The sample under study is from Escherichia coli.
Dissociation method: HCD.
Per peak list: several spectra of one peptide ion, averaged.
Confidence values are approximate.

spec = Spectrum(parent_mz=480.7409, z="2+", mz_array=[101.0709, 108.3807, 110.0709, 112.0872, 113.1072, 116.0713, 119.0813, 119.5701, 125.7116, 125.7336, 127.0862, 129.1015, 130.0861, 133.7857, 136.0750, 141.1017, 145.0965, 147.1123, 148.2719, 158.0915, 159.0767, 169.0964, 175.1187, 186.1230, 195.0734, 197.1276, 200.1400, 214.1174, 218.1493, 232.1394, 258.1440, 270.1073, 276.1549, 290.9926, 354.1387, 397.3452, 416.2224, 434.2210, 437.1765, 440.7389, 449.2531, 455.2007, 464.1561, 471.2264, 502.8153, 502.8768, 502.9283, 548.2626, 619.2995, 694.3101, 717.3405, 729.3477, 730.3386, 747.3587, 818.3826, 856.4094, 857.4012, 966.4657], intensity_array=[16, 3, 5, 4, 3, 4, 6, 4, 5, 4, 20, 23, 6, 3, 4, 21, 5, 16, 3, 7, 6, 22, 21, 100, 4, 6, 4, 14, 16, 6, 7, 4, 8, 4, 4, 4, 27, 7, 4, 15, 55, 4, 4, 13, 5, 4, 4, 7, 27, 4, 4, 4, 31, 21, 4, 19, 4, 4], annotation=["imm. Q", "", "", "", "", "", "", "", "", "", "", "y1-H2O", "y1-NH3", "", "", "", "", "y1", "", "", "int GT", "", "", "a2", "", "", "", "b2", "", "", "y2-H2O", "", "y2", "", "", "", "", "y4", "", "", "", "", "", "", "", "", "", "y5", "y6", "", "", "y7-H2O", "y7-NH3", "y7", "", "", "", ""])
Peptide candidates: {"NVQANGTEK": "very high, 99%"}
Modified residues: none
Molecular formula: C38H65N13O16
Calculated mass: 959.4672 Da
Explained intensity: 44%
Cleavages seen: 6 of 8
Protein's organism: Escherichia coli